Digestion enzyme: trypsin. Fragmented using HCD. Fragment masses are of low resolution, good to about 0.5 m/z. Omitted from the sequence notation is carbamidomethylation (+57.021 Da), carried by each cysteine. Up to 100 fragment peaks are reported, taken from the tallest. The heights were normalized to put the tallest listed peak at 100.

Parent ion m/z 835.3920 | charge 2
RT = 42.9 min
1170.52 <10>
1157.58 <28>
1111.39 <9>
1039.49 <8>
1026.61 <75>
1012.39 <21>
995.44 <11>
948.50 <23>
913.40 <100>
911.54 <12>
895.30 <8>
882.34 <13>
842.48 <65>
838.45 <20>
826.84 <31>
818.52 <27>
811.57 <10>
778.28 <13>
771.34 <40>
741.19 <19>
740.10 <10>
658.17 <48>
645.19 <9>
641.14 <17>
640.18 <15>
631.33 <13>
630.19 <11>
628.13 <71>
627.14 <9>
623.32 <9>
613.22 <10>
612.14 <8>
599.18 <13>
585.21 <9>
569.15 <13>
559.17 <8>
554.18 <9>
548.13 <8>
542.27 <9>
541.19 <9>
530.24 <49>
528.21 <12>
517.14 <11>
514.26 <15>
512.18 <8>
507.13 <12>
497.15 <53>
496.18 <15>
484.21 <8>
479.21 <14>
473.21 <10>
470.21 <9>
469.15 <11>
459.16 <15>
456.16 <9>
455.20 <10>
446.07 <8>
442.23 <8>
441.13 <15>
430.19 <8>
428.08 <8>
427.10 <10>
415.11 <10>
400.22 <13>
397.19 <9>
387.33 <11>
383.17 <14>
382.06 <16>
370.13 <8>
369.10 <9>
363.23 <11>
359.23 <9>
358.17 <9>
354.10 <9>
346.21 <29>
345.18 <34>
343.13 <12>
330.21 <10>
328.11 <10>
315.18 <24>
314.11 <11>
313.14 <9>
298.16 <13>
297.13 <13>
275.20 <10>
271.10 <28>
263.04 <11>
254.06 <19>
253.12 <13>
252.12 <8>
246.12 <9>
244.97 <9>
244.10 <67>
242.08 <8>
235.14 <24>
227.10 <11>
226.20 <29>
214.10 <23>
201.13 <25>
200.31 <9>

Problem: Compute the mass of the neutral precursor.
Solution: The neutral mass is 1668.769 Da, from (m/z − 1.00728) × 2.

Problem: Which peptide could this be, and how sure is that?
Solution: NVEDTVSM[+15.9949]FGDIAGAK
Reliability: firm
Not ruled out: none found

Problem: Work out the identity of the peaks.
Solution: b6 at 658.17, a3 at 315.18, b2 at 214.10, y10 at 1012.39, b6-NH3 at 641.14, b4-NH3 at 441.13, y5 at 459.16, b6-H2O at 640.18, y8 at 778.28, y7 at 631.33, b3 at 343.13, a6 at 630.19, y4-H2O at 328.11, y3 at 275.20, y11 at 1111.39, b5-H2O at 541.19, b9 at 1039.49, b5 at 559.17, a4 at 430.19

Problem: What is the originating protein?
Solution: Iron(3+)-hydroxamate-binding protein YxeB (yxeB, P54941), residues 142 to 157.